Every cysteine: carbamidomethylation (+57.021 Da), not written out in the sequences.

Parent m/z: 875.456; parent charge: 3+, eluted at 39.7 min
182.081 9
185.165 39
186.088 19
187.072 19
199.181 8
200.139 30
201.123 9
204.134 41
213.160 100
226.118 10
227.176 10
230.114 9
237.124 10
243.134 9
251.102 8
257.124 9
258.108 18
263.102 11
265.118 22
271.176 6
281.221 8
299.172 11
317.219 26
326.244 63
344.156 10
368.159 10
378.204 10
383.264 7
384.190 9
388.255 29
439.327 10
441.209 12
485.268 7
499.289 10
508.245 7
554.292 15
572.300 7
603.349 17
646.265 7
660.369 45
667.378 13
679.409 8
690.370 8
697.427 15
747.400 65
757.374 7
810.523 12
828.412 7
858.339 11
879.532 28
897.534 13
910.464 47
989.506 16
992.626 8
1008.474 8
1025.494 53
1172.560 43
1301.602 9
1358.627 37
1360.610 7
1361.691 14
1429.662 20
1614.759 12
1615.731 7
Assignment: VLILGSGGLSIGQAGEFDYSGSQAVKA
Confidence in the match: confident, 99%
Modified residues: none
Formula: C116H186N30O39
Share of listed intensity explained: 72%
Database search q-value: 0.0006
From protein: Carbamoyl-phosphate synthase [ammonia], mitochondrial (CPS1, P31327)
Measured neutral mass: 2623.346 Da
Termini: one end was not made by the enzyme
Order not fixed by the main ion series: V1-L2, G5-G8, L9-S10, I11-Q13, S22-Q23, V25-A27
Peaks accounted for: 317.219 y3; 388.255 y4; 603.349 y6; 660.369 y7; 747.400 y8; 910.464 y9; 1025.494 y10; 1172.560 y11; 1301.602 y12; 1358.627 y13; 1429.662 y14; 213.160 b2; 326.244 b3; 439.327 b4; 697.427 b8; 897.534 b10; 200.139 y2-H2O; 201.123 y2-NH3; 499.289 y5-NH3; 1008.474 y10-NH3; 679.409 b8-H2O; 879.532 b10-H2O; 185.165 a2; 186.088 GQ internal; 187.072 GE internal; 199.181 LI-CO internal; 227.176 LI internal; 251.102 YS internal; 257.124 GQA internal; 258.108 AGE internal; 263.102 FD internal; 299.172 IGQ internal; 344.156 GSQA internal

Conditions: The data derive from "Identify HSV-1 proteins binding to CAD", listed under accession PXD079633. The sample analysed here came from Homo sapiens. Sample conditions: strain: HEK293T; material: cell lysate; genotype: overexpression of Flag-tagged CAD; treatment: HSV-1 infection. Protease for the digest: trypsin. Spectra were recorded on Q Exactive using HCD fragmentation.